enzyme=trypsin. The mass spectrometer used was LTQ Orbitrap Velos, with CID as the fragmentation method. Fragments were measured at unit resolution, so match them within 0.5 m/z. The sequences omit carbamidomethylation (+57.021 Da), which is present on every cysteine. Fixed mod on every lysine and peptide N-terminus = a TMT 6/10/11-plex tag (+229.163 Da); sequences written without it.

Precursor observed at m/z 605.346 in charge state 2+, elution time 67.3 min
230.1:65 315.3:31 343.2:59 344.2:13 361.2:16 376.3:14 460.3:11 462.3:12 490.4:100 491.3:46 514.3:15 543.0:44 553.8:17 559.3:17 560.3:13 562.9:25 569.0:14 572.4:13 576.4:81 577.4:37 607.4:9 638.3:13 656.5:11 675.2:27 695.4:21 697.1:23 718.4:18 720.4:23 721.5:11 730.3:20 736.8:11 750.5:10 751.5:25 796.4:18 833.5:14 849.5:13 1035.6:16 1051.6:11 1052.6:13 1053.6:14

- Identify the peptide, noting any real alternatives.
  MVFLLSDR
Confidence: high, 99%

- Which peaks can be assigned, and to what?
  y4+	490.4
y6+	750.5
y7+	849.5
b1+	361.2
b2+	460.3
b3+	607.4
b4+	720.4
b5+	833.5
b7+	1035.6
b4+ iso1	721.5